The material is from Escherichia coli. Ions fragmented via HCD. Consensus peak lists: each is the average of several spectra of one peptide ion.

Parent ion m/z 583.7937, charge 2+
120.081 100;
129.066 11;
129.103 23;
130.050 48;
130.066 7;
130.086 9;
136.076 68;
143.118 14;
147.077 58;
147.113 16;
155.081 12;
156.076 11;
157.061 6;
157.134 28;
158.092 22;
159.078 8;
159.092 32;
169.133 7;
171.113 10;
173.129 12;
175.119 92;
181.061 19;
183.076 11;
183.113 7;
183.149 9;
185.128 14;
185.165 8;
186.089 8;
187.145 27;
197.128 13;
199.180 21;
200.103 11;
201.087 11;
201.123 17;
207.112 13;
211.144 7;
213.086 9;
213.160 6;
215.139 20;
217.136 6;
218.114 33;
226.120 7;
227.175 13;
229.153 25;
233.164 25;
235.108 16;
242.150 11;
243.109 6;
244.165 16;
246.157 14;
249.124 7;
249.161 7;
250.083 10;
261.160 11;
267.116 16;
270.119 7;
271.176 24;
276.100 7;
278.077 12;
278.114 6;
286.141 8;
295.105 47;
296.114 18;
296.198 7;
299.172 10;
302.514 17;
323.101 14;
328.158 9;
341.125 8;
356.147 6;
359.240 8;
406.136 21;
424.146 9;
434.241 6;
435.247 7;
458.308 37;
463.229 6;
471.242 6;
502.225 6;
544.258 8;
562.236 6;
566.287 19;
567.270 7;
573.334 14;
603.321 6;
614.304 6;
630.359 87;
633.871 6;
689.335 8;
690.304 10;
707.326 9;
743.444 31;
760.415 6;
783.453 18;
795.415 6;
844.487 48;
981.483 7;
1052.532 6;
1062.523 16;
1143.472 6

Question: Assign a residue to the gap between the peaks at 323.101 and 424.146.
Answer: Observed difference: 101.045. Matching residue: threonine (T). Residue mass: 101.048.

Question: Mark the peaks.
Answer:
| m/z | ion |
|---|---|
| 136.076 | immonium Y |
| 158.092 | y1-NH3 |
| 175.119 | y1 |
| 246.157 | y2 |
| 286.141 | int IGD |
| 295.105 | a2 |
| 296.114 | a2 M+1 |
| 323.101 | b2 |
| 359.240 | y3 |
| 406.136 | b3-H2O |
| 424.146 | b3 |
| 458.308 | y4 |
| 573.334 | y5 |
| 630.359 | y6 |
| 743.444 | y7 |
| 844.487 | y8 |
| 1052.532 | y9 |

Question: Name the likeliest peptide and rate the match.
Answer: NY[Nitro]TIGDVIAR
Chance of being right: 99%
Next best: -

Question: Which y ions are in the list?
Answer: y1, y2, y3, y4, y5, y6, y7, y8 and y9.